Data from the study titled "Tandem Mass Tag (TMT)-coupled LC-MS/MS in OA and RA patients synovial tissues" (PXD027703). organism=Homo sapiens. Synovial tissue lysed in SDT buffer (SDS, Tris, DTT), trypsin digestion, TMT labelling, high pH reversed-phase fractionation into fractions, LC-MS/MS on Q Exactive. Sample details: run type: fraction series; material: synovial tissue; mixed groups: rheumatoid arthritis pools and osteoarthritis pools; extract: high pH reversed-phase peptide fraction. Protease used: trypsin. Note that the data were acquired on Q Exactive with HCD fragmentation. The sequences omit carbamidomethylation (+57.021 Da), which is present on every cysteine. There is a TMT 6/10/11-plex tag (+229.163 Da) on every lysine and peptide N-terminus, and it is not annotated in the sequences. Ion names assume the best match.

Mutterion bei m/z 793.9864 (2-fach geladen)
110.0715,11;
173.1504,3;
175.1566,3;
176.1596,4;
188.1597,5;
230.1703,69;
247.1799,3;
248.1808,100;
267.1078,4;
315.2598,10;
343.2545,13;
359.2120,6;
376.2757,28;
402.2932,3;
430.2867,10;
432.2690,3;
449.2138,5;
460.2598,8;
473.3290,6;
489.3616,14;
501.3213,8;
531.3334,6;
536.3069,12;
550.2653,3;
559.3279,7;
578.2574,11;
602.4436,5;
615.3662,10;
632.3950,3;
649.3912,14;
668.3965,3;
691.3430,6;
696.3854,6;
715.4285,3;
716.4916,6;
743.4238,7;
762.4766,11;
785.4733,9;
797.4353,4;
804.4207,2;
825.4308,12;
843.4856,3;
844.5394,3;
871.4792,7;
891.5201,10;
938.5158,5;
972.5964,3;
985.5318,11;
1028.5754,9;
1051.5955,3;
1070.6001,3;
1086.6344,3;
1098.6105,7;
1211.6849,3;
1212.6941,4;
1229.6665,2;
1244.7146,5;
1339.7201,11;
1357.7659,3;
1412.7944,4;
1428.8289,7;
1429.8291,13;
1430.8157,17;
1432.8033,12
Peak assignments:
y1 376.2757
y2 489.3616
y3 602.4436
y4 716.4916
y5 844.5394
y6 972.5964
y7 1086.6344
y9 1244.7146
b1 343.2545
b2 430.2867
b3 501.3213
b4 615.3662
b5 743.4238
b6 871.4792
b7 985.5318
b8 1098.6105
b9 1211.6849
a1 315.2598
a2 402.2932
a3 473.3290
a5 715.4285
a6 843.4856
precursor-NH3²⁺ 785.4733
cleaved tag 230.1703
b9 isotope 1212.6941
Ranking: {"LSANQQNILK": "99%"}
Modified residues: only the fixed ones; Elemental formula: C64[13C]8H125N17[15N]2O20; Calculated monoisotopic mass: 1585.9557 Da; Bond coverage: 9 of 9; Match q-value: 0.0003